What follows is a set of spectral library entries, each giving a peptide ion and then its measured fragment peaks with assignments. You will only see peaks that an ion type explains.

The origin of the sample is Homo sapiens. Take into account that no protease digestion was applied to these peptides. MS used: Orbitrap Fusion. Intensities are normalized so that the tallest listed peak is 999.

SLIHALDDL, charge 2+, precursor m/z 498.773
86.096 567 Imm-L/I
88.039 26 Imm-D
110.071 222 Imm-H
132.102 250 y1
173.128 298 a2
181.108 27 int. HA-CO
201.123 142 b2
203.066 10 int. DD-CO
209.103 85 int. HA
223.155 32 int. IH-CO
229.118 23 y2-H2O
231.061 26 int. DD
247.129 109 y2
251.150 84 int. IH
314.209 12 b3
322.187 96 int. IHA
344.145 15 y3-H2O
362.156 33 y3
364.235 13 int. LIH
423.272 31 a4
435.272 13 int. LIHA
437.214 55 int. HALD
451.266 104 b4
494.308 29 a5
522.303 171 b5
635.387 173 b6
665.326 133 y6-H2O
683.336 36 y6
750.415 238 b7
778.408 72 y7-H2O
796.420 231 y7
847.432 36 b8-H2O
865.442 999 b8
996.536 851 p
Confidence: confident

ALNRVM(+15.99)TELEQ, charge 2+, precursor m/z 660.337
102.055 12 Imm-E
130.050 57 y1-NH3
147.076 97 y1
157.133 17 a2
258.108 60 y2-H2O
276.119 24 y2
389.203 13 y3
455.273 24 b4
526.346 30 a5
554.343 22 b5
619.295 17 y5
701.376 37 b6
802.423 19 b7
867.469 56 b8-CH4SO
903.472 10 a8
931.467 162 b8
980.552 29 b9-CH4SO
1016.551 26 a9
1044.550 156 b9
1109.595 64 b10-CH4SO
1145.598 20 a10
1173.592 303 b10
1319.661 999 p
Confidence: confident

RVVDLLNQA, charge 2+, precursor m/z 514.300
84.044 88 Imm-Q-NH3
86.096 651 Imm-L/I
87.055 83 Imm-N
101.071 67 Imm-Q
200.103 106 y2-H2O
201.087 85 y2-NH3
218.114 104 y2
228.135 31 int. LN
229.119 33 int. DL
239.151 20 b2-NH3
243.109 108 int. NQ
256.177 18 b2
315.131 69 y3-NH3
327.251 22 a3
332.157 114 y3
355.246 72 b3
445.241 25 y4
453.246 93 b4-NH3
469.775 291 b8^2
470.273 942 b4
555.362 23 a5
566.331 23 b5-NH3
583.357 917 b5
668.446 180 a6
678.430 19 b6-H2O
696.440 999 b6
782.488 80 a7
810.485 720 b7
921.517 67 b8-NH3
938.542 18 b8
1027.590 917 p
Confidence: confident